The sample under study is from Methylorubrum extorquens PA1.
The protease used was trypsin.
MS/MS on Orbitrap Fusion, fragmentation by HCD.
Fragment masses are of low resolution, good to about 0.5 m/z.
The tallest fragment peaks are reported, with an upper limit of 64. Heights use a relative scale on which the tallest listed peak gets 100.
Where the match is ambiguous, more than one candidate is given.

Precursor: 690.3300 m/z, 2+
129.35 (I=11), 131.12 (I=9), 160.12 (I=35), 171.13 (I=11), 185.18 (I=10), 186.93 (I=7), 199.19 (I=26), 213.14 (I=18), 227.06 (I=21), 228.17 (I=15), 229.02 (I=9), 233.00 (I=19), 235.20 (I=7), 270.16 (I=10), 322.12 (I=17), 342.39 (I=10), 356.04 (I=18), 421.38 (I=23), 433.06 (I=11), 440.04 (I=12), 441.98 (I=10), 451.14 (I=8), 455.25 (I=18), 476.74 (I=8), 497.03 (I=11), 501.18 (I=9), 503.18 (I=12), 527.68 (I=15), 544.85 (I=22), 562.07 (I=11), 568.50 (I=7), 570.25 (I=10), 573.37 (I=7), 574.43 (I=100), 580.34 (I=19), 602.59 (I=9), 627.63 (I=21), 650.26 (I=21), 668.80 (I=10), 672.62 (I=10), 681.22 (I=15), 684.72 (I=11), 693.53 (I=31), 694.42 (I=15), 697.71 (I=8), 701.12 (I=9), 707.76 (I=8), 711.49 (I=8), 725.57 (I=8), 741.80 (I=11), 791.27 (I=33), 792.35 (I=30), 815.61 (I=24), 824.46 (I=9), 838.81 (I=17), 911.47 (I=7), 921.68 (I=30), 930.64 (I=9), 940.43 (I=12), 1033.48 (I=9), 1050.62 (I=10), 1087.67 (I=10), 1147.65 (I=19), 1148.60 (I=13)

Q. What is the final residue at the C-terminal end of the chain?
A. Arginine, written R.

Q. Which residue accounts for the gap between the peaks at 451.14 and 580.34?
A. The spacing of 129.20 matches glutamate (E), whose residue mass is 129.04.

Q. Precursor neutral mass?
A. Subtract 1.00728 from the m/z and multiply the result by 2: 1378.645 Da.

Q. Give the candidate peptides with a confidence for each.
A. {"MTPEEVLEEFR": 0.99}

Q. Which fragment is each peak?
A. y9²⁺ 574.43, y5 693.53, y7 921.68, y9 1147.65, y4 580.34, b2 233.00, y2 322.12, y5 M+1 694.42, p-H2O²⁺ 681.22, y9 M+1 1148.60, y8 1050.62, b5-H2O 570.25, y8-NH3 1033.48, y3 451.14, b8-H2O 911.47

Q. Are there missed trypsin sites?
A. None.

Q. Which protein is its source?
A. Orotate phosphoribosyltransferase (pyrE, A9VYY9), residues 1 to 11.

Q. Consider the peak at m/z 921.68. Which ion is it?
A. The ion observed at m/z 921.68 is y7. It represents the last 7 residues (EVLEEFR), charge 1+.

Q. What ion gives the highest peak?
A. m/z 574.43 = y9²⁺; the last 9 residues (PEEVLEEFR), charge 2+.